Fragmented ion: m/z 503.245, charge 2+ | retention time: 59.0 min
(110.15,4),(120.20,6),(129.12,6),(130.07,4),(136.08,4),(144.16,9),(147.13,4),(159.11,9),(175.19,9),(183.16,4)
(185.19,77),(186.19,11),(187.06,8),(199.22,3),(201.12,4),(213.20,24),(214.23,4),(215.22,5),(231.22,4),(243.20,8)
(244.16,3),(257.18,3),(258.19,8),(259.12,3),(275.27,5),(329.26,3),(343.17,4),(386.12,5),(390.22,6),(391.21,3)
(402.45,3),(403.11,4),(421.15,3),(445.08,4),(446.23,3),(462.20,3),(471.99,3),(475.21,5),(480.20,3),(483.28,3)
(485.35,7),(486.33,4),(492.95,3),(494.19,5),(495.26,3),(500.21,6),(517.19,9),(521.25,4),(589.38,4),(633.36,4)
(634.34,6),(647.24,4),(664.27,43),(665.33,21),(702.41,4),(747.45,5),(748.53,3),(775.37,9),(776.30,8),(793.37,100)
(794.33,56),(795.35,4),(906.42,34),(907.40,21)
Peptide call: VLEFNC[+125.0477]R
Conf.: 99%
Modifications: N-ethylmaleimide on C6
Molecular formula: C44H68N12O13S
Theoretical neutral mass: 1004.4750 Da
Bond coverage: 6 of 6
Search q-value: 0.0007
Interpreted peaks: y5 (793.37); a2 (185.19); y5 13C (794.33); y4 (664.27); y6 (906.42); b2 (213.20); y6 13C (907.40); y4 13C (665.33); y5-H2O (775.37); y3 (517.19); y1 (175.19); y3-NH3 (500.21); immonium F (120.20); y2 (403.11); y4-NH3 (647.24)

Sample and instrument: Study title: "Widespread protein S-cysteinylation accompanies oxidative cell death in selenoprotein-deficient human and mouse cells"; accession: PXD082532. Species in the dataset: Homo sapiens and Mus musculus. In situ TCA precipitation, lysis with NEM thiol blocking, acetone re-precipitation, in-gel trypsin digestion; C18 nanoLC 130-min gradient, Orbitrap Fusion Lumos with FAIMS (-40/-55/-70 V), DDA with HCD and ion-trap MS2. Conditions of this sample: extract: in-gel tryptic digest. The protein sample was treated with trypsin for digestion. MS instrument: Orbitrap Fusion Lumos | fragmentation: HCD. Fragment masses are of low resolution, good to about 0.5 m/z.